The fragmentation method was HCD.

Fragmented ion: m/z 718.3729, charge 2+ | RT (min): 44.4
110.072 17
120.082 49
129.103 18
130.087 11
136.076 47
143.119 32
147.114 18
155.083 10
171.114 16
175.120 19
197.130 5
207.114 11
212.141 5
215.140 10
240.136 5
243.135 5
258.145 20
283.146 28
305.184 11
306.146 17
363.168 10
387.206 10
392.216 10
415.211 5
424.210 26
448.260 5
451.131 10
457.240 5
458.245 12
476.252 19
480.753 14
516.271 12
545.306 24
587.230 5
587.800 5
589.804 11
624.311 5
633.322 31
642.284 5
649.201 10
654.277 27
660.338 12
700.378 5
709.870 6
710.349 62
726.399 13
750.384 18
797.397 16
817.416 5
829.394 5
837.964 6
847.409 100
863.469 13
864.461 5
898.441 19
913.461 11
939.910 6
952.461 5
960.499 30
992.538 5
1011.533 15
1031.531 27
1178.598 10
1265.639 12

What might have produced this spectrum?
GISFAIHGNFSGTK
Chance of being right: 0.99
Other possibilities: none

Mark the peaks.
147.114 = y1; 305.184 = y3; 392.216 = y4; 710.349 = y7; 847.409 = y8; 424.210 = y8++; 960.499 = y9; 480.753 = y9++; 1031.531 = y10; 516.271 = y10++; 1178.598 = y11; 589.804 = y11++; 1265.639 = y12; 633.322 = y12++; 171.114 = b2; 258.145 = b3; 476.252 = b5; 726.399 = b7; 129.103 = y1-H2O; 130.087 = y1-NH3; 829.394 = y8-H2O; 624.311 = y12-H2O++; 240.136 = b3-H2O; 387.206 = b4-H2O; 458.245 = b5-H2O; 143.119 = a2; 448.260 = a5; 709.870 = p-NH3++; 306.146 = internal-SFA; 110.072 = imm(H); 120.082 = imm(F)

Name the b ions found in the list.
b2, b3, b5 and b7.

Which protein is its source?
Splicing factor 3B subunit 3 (SF3B3, Q15393), residues 13 to 26.